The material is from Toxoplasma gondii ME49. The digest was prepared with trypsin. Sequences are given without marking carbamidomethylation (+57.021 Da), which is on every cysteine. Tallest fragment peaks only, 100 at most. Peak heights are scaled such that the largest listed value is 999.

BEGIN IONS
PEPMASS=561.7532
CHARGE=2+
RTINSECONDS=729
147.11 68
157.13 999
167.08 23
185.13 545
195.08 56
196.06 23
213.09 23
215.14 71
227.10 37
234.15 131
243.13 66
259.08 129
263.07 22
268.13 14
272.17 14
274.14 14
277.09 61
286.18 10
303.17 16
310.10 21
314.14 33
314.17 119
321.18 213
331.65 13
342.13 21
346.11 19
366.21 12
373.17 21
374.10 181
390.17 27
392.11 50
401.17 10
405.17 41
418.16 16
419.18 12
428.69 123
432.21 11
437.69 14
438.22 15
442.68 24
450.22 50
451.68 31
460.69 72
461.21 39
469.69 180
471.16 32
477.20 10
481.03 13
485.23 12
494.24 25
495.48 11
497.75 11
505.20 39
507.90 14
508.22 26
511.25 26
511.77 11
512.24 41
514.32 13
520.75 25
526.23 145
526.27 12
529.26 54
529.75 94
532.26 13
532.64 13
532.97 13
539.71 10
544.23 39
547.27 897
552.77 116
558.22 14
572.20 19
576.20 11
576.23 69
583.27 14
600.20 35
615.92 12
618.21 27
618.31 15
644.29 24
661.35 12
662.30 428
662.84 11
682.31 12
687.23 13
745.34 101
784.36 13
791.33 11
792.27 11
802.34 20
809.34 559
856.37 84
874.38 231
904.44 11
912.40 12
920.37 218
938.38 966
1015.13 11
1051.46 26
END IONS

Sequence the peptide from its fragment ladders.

Precursor (2+) at m/z 561.7532: neutral mass 1121.492 Da.

y ions, from the C-terminus, starting at water plus a proton (19.018):
y1 147.11: +128.09 = K
y2 234.15: +87.04 = S
y3 321.18: +87.03 = S
y4 450.22: +129.04 = E
y5 547.27: +97.05 = P
y6 662.30: +115.03 = D
y7 809.34: +147.04 = M(+15.99)
y8 938.38: +129.04 = E
y9 1051.46: +113.08 = L/I
Gap from the last y ion to MH+: 71.04 = A

Stepping through the b ions from the N-terminus, beginning from a proton (1.007):
b2 185.13: +184.12 = a gap (could be A + L/I, in either order)
b3 314.17: +129.04 = E
b4 461.21: +147.04 = M(+15.99)
b5 576.23: +115.02 = D
b7 802.34: +226.11 = a gap (could be E + P, in either order)
Delta (MH+ - H2O - last b): 302.15 = a gap of unknown composition

ALEM[Oxidation]DPESSK matches; calculated mass 1121.491 Da. The mass differences alone cannot distinguish L from I.

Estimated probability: 0.99
Fragment matches:
147.11 → y1
234.15 → y2
321.18 → y3
450.22 → y4
547.27 → y5
274.14 → y5²⁺
662.30 → y6
331.65 → y6²⁺
809.34 → y7
405.17 → y7²⁺
938.38 → y8
469.69 → y8²⁺
1051.46 → y9
526.23 → y9²⁺
185.13 → b2
314.17 → b3
461.21 → b4
576.23 → b5
802.34 → b7
303.17 → y3-H2O
432.21 → y4-H2O
529.26 → y5-H2O
644.29 → y6-H2O
745.34 → y7-CH4SO
791.33 → y7-H2O
373.17 → y7-CH4SO²⁺
874.38 → y8-CH4SO
920.37 → y8-H2O
437.69 → y8-CH4SO²⁺
460.69 → y8-H2O²⁺
494.24 → y9-CH4SO²⁺
512.24 → b5-CH4SO
558.22 → b5-H2O
912.40 → b9-CH4SO
157.13 → a2
286.18 → a3
529.75 → parent-CH4SO²⁺
213.09 → DP internal
215.14 → LE-CO internal
227.10 → PE internal
243.13 → LE internal
259.08 → EM[Oxidation]-H2O internal
263.07 → M[Oxidation]D internal
277.09 → EM[Oxidation] internal
314.14 → PES internal
342.13 → DPE internal
374.10 → EM[Oxidation]D-H2O internal
390.17 → LEM[Oxidation] internal
392.11 → EM[Oxidation]D internal
401.17 → PESS internal
505.20 → LEM[Oxidation]D internal